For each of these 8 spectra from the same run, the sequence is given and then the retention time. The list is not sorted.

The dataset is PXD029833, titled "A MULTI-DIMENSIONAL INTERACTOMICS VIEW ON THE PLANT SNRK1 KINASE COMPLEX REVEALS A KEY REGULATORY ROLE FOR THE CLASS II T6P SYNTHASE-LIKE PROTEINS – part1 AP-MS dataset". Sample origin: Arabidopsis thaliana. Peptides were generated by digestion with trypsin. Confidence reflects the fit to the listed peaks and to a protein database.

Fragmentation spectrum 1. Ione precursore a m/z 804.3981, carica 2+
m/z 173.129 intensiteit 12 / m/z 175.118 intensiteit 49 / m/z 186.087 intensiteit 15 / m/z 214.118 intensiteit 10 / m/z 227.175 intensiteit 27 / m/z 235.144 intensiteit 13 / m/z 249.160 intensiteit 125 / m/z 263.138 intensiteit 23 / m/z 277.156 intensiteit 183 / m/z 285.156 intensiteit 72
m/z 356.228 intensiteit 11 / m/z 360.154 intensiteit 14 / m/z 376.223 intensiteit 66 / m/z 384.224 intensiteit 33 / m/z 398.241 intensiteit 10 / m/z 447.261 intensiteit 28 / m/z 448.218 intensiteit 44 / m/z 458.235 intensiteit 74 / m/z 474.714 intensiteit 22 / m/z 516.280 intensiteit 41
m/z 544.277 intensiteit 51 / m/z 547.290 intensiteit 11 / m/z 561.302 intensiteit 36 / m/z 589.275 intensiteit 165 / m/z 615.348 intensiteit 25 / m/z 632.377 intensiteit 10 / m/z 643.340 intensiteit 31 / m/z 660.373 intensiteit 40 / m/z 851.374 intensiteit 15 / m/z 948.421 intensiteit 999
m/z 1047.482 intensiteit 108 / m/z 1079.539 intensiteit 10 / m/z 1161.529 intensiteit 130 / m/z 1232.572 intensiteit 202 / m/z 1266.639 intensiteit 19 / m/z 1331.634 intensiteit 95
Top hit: IYVANVPFDMPADR
Estimated confidence: 0.99
Competing matches: nothing close
Matched peaks: {"y1+": 175.118, "y4+": 458.235, "y5+": 589.275, "y7+": 851.374, "y8+": 948.421, "y8++": 474.714, "y9+": 1047.482, "y10+": 1161.529, "y11+": 1232.572, "y12+": 1331.634, "b2+": 277.156, "b3+": 376.223, "b4+": 447.261, "b5+": 561.302, "b6+": 660.373, "b5-NH3+": 544.277, "b6-NH3+": 643.340, "a2+": 249.160, "a6+": 632.377, "int(AN)": 186.087, "int(NV)": 214.118, "int(YV-CO)": 235.144, "int(YV)": 263.138, "int(VAN)": 285.156, "int(PFD)": 360.154, "int(VANV)": 384.224, "int(YVAN)": 448.218}
Recorded at 33.5 min

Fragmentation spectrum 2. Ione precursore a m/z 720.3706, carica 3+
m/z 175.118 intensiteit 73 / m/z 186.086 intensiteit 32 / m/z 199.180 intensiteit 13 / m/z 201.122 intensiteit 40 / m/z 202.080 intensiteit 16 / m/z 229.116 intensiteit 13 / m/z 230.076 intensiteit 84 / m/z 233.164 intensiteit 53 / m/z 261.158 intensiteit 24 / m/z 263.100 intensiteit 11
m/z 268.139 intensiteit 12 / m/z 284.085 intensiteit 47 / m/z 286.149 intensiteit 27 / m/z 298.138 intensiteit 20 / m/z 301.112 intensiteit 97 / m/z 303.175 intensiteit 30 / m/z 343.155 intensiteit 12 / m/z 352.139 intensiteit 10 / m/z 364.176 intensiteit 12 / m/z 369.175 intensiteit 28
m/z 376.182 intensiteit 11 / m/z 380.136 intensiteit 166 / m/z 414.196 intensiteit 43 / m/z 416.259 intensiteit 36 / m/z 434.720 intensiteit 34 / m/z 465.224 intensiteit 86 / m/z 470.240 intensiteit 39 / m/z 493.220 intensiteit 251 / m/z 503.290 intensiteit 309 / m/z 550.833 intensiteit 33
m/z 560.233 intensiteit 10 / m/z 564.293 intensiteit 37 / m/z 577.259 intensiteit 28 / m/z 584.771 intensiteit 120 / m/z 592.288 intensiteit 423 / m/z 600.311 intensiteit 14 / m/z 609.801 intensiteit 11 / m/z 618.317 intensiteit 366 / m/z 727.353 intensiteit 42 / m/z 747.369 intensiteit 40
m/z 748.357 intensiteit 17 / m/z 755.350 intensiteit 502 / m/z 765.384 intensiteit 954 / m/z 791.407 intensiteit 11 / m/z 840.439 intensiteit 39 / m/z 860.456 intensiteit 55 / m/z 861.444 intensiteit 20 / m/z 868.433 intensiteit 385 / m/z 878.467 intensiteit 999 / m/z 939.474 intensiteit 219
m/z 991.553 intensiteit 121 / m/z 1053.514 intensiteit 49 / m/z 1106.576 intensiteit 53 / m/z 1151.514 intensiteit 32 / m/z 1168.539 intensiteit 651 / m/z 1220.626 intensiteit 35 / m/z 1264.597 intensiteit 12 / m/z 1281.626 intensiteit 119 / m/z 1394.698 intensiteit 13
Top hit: [-17.0265]-QMHIVYLANDILFDSLQR
Estimated confidence: 0.99
Competing matches: nothing close
Matched peaks: {"y1+": 175.118, "y2+": 303.175, "y3+": 416.259, "y4+": 503.290, "y5+": 618.317, "y6+": 765.384, "y7+": 878.467, "y8+": 991.553, "y9+": 1106.576, "y10+": 1220.626, "b3+": 380.136, "b4+": 493.220, "b5+": 592.288, "b6+": 755.350, "b7+": 868.433, "b7++": 434.720, "b8+": 939.474, "b8++": 470.240, "b9+": 1053.514, "b10+": 1168.539, "b10++": 584.771, "b11+": 1281.626, "b12+": 1394.698, "y2-NH3+": 286.149, "y5-H2O+": 600.311, "y6-H2O+": 747.369, "y6-NH3+": 748.357, "y7-H2O+": 860.456, "y7-NH3+": 861.444, "b6-H2O++": 369.175, "b10-NH3+": 1151.514, "b11-NH3+": 1264.597, "a3+": 352.139, "a4+": 465.224, "a5+": 564.293, "a6+": 727.353, "a7+": 840.439, "int(AN)": 186.086, "int(SL)": 201.122, "int(ND-CO)": 202.080, "int(DI)": 229.116, "int(ND)": 230.076, "int(LF-CO)": 233.164, "int(LF)": 261.158, "int(FD)": 263.100, "int(AND)": 301.112, "int(LFD)": 376.182, "int(LAND)": 414.196}
Recorded at 37.5 min

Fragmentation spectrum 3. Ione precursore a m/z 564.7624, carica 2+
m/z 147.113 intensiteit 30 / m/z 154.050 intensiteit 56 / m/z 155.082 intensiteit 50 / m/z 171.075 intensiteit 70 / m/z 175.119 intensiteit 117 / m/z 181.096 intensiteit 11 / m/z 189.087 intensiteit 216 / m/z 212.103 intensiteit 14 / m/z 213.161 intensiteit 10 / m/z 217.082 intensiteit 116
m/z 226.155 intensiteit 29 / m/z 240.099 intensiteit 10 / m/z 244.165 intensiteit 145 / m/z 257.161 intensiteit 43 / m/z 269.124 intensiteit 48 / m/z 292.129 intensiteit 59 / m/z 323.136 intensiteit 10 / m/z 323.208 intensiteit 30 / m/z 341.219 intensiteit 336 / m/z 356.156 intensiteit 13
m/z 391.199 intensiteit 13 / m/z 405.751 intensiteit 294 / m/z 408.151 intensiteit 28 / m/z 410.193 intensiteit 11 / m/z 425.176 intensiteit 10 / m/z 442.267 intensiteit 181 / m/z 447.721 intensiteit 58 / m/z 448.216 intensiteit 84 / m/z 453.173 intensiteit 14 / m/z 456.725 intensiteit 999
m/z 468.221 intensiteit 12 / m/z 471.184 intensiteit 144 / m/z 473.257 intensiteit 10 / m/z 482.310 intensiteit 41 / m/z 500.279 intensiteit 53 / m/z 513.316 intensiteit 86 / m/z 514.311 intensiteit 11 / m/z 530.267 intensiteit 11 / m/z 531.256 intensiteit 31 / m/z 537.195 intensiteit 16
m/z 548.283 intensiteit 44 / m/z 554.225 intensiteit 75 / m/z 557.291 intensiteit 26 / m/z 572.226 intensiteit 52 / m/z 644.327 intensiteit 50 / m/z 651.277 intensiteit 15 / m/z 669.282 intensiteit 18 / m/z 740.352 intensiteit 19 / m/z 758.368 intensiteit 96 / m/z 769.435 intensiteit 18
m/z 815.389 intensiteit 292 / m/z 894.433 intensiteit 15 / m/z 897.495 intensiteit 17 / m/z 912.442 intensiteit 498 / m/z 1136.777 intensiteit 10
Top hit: SEPGNSDTPPK
Estimated confidence: 0.99
Competing matches: nothing close
Matched peaks: {"y1+": 147.113, "y2+": 244.165, "y3+": 341.219, "y4+": 442.267, "y5+": 557.291, "y6+": 644.327, "y7+": 758.368, "y8+": 815.389, "y9+": 912.442, "y9++": 456.725, "b2+": 217.082, "b6+": 572.226, "y2-H2O+": 226.155, "y3-H2O+": 323.208, "y7-H2O+": 740.352, "y9-H2O+": 894.433, "y9-H2O++": 447.721, "y9-NH3++": 448.216, "b6-H2O+": 554.225, "a2+": 189.087, "int(PG)": 155.082, "int(PGN)": 269.124, "int(PGNS)": 356.156, "int(PGNSD)": 471.184}
Recorded at 21.2 min

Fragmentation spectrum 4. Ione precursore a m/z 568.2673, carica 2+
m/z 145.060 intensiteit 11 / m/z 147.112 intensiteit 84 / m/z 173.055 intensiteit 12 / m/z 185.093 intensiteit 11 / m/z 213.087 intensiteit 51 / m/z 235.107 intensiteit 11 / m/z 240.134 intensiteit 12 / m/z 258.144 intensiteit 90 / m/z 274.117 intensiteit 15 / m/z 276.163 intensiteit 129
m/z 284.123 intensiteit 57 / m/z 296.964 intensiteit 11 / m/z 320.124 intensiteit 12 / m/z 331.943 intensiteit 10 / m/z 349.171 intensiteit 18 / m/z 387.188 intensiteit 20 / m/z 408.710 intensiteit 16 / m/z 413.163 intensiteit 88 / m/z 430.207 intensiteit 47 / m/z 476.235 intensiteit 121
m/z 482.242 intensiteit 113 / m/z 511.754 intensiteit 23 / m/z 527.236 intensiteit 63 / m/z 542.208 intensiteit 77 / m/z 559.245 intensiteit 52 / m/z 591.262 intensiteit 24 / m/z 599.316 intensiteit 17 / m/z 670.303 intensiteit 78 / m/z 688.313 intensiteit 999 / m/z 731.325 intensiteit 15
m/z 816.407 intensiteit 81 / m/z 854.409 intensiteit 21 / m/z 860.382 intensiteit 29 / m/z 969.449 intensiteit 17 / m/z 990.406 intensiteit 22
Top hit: GDFKPDAEEK
Estimated confidence: 0.99
Competing matches: nothing close
Matched peaks: {"y1+": 147.112, "y4+": 476.235, "y5+": 591.262, "y6+": 688.313, "y7+": 816.407, "y7++": 408.710, "y8++": 482.242, "b2+": 173.055, "b3+": 320.124, "b7+": 731.325, "b8+": 860.382, "y2-H2O+": 258.144, "y3-H2O+": 387.188, "y6-H2O+": 670.303, "b4-H2O+": 430.207, "a2+": 145.060, "int(PD-CO)": 185.093, "int(PD)": 213.087, "int(PDA)": 284.123, "int(PDAE)": 413.163, "int(PDAEE)": 542.208}
Recorded at 22.4 min

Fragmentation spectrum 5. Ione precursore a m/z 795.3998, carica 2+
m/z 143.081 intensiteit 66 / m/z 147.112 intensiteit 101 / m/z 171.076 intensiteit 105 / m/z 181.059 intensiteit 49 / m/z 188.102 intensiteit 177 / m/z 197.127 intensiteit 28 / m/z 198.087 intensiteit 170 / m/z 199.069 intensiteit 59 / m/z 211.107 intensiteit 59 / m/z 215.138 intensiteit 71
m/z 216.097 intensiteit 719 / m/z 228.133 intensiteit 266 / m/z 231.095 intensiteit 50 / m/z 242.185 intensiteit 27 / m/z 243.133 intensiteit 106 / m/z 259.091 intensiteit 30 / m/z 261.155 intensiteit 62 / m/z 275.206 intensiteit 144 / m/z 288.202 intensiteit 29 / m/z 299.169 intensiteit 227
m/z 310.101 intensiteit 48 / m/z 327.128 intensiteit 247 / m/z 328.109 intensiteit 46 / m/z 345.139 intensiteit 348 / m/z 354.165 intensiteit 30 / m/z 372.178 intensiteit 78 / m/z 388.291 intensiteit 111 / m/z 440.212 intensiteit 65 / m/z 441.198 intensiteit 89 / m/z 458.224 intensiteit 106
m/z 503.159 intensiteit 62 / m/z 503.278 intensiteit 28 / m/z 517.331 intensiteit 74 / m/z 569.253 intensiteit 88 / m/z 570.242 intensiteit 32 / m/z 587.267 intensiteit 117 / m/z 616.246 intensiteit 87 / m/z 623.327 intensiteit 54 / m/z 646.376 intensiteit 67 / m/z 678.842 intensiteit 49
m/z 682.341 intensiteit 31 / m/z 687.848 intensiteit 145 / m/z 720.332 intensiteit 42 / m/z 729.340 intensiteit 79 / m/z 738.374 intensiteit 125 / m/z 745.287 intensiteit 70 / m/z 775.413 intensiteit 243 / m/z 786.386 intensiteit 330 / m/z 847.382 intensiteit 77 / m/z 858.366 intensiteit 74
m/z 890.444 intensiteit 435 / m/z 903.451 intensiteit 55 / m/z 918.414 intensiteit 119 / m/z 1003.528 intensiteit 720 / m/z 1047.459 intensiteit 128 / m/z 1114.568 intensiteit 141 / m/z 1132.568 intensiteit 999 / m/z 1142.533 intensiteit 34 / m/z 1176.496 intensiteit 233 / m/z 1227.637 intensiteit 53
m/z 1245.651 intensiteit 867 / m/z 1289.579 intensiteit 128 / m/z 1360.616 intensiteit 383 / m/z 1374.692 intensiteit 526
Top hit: NTELELDEEELKK
Estimated confidence: 0.99
Competing matches: nothing close
Matched peaks: {"y1+": 147.112, "y2+": 275.206, "y3+": 388.291, "y4+": 517.331, "y5+": 646.376, "y6+": 775.413, "y7+": 890.444, "y8+": 1003.528, "y9+": 1132.568, "y10+": 1245.651, "y10++": 623.327, "y11+": 1374.692, "y11++": 687.848, "y12++": 738.374, "b2+": 216.097, "b3+": 345.139, "b4+": 458.224, "b5+": 587.267, "y9-H2O+": 1114.568, "y10-H2O+": 1227.637, "y11-H2O++": 678.842, "b2-H2O+": 198.087, "b2-NH3+": 199.069, "b3-H2O+": 327.128, "b3-NH3+": 328.109, "b4-H2O+": 440.212, "b4-NH3+": 441.198, "b5-H2O+": 569.253, "b5-NH3+": 570.242, "b6-H2O+": 682.341, "a2+": 188.102, "precursor-H2O++": 786.386, "int(EL-CO)": 215.138, "int(TE)": 231.095, "int(LK)": 242.185, "int(EL)": 243.133, "int(EE)": 259.091, "int(ELE-H2O)": 354.165, "int(ELE)": 372.178, "int(DEEE)": 503.159}
Recorded at 27.9 min

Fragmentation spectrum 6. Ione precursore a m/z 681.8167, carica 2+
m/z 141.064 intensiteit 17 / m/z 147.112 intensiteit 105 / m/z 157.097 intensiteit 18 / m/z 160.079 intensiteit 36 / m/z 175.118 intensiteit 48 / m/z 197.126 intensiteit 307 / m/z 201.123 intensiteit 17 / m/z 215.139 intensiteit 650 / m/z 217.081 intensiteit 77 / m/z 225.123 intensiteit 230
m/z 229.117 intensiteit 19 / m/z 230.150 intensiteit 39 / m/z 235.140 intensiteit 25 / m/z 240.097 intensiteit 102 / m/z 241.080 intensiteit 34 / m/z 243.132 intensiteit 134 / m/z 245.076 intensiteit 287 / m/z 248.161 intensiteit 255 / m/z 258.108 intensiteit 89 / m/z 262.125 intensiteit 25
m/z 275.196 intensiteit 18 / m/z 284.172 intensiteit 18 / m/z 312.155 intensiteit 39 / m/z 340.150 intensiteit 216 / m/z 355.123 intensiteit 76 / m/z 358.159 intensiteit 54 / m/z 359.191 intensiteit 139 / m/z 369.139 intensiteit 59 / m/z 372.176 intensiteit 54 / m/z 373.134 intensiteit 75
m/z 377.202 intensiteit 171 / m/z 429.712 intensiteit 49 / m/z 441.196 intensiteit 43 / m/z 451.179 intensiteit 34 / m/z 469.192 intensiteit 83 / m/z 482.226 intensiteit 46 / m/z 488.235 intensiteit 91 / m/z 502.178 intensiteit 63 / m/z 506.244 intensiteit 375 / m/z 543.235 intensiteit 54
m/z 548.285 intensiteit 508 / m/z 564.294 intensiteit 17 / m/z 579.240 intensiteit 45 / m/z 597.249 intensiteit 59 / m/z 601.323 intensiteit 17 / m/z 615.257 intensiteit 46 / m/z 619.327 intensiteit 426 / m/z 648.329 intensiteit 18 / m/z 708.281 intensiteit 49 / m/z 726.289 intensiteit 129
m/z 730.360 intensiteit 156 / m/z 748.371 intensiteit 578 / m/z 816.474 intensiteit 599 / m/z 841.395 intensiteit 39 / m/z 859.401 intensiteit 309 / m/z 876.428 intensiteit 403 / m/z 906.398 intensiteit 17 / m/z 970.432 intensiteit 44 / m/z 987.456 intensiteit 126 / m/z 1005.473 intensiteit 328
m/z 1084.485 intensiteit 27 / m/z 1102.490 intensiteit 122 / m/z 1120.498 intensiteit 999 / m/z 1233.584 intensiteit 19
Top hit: ELDEQELEETK
Estimated confidence: 0.99
Competing matches: nothing close
Matched peaks: {"y1+": 147.112, "y2+": 248.161, "y3+": 377.202, "y4+": 506.244, "y5+": 619.327, "y6+": 748.371, "y7+": 876.428, "y8+": 1005.473, "y9+": 1120.498, "y10+": 1233.584, "b2+": 243.132, "b3+": 358.159, "b5+": 615.257, "y2-H2O+": 230.150, "y3-H2O+": 359.191, "y4-H2O+": 488.235, "y5-H2O+": 601.323, "y6-H2O+": 730.360, "y7-NH3+": 859.401, "y7-H2O++": 429.712, "y8-H2O+": 987.456, "y9-H2O+": 1102.490, "b2-H2O+": 225.123, "b3-H2O+": 340.150, "b4-H2O+": 469.192, "b5-H2O+": 597.249, "b6-H2O+": 726.289, "a2+": 215.139, "int(LD-CO)": 201.123, "int(DE-CO)": 217.081, "int(LD)": 229.117, "int(EQ-H2O)": 240.097, "int(DE)": 245.076, "int(EQ)": 258.108, "int(DEQ-H2O)": 355.123, "int(ELE)": 372.176, "int(DEQ)": 373.134, "int(DEQE)": 502.178}
Recorded at 26.9 min

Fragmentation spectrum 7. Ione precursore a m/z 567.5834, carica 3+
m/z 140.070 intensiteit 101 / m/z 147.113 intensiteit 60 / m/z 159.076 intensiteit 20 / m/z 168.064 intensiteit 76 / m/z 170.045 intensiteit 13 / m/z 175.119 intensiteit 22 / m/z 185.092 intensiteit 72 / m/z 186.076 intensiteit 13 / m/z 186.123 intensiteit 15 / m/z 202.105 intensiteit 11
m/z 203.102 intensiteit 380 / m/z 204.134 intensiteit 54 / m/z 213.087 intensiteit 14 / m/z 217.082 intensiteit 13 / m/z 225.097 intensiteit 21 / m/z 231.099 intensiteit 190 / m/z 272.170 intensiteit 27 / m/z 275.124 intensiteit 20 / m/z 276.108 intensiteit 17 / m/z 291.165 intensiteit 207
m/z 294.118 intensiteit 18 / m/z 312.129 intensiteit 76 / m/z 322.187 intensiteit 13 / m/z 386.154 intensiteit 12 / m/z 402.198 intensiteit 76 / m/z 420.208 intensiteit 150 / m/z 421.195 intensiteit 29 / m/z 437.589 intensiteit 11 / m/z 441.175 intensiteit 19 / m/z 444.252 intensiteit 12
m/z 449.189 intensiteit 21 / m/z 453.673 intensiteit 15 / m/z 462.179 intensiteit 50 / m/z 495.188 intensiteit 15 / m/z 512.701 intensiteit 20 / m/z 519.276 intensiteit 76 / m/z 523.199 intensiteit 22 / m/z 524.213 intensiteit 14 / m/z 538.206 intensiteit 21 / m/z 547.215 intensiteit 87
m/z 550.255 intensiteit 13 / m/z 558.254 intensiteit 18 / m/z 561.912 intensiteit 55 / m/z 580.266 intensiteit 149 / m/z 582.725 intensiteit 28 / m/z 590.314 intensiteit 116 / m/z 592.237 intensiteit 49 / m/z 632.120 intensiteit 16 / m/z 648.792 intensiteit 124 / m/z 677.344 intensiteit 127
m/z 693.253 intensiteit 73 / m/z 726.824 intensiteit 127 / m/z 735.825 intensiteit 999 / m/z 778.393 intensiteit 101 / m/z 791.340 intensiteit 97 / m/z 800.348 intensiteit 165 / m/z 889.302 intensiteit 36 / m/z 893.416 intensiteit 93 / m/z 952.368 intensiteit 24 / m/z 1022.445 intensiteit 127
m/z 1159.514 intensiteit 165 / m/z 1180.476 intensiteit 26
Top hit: TESSHHEDTSAVESGK
Estimated confidence: 0.99
Competing matches: nothing close
Matched peaks: {"y1+": 147.113, "y2+": 204.134, "y3+": 291.165, "y4+": 420.208, "y5+": 519.276, "y6+": 590.314, "y7+": 677.344, "y8+": 778.393, "y9+": 893.416, "y11+": 1159.514, "y11++": 580.266, "y12++": 648.792, "y14++": 735.825, "y15++": 800.348, "b2+": 231.099, "b8++": 462.179, "b9++": 512.701, "y2-H2O+": 186.123, "y4-H2O+": 402.198, "y14-H2O++": 726.824, "y15-H2O++": 791.340, "b2-H2O+": 213.087, "b5-H2O+": 524.213, "b10-H2O++": 547.215, "b11-H2O++": 582.725, "a2+": 203.102, "precursor-NH3+++": 561.912, "int(SA)": 159.076, "int(ES)": 217.082, "int(SH)": 225.097, "int(HH)": 275.124, "int(SSH-H2O)": 294.118, "int(SSH)": 312.129, "int(ESSH)": 441.175, "int(SSHH)": 449.189}
Recorded at 20.3 min

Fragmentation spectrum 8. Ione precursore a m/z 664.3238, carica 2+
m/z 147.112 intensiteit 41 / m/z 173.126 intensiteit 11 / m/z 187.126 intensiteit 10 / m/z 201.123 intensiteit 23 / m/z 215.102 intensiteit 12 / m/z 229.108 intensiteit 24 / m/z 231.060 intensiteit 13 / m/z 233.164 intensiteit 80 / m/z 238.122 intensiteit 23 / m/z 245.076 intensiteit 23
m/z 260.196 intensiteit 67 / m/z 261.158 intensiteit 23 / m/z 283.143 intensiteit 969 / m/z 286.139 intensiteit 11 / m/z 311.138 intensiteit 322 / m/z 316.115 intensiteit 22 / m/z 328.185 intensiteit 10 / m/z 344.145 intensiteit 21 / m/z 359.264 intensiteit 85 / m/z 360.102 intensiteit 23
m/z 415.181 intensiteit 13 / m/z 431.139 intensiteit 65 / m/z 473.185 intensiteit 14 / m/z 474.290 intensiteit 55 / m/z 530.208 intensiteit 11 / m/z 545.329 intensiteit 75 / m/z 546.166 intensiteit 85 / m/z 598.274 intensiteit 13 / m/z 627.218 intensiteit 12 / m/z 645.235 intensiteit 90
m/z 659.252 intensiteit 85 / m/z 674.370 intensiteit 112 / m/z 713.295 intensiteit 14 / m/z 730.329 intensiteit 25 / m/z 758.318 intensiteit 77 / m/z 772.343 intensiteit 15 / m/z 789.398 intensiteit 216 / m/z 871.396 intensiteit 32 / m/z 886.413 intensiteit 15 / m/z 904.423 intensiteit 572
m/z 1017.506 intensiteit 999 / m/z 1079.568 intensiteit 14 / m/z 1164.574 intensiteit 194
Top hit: YFLDDEADVLK
Estimated confidence: 0.99
Competing matches: nothing close
Matched peaks: {"y1+": 147.112, "y2+": 260.196, "y3+": 359.264, "y4+": 474.290, "y5+": 545.329, "y6+": 674.370, "y7+": 789.398, "y8+": 904.423, "y9+": 1017.506, "y10+": 1164.574, "b2+": 311.138, "y8-H2O+": 886.413, "a2+": 283.143, "int(DV)": 215.102, "int(DD)": 231.060, "int(FL-CO)": 233.164, "int(DE)": 245.076, "int(FL)": 261.158, "int(ADV)": 286.139, "int(DEA)": 316.115, "int(DVL)": 328.185, "int(LDD)": 344.145, "int(DDE)": 360.102, "int(EADV)": 415.181, "int(DDEA)": 431.139, "int(LDDE)": 473.185}
Recorded at 33.0 min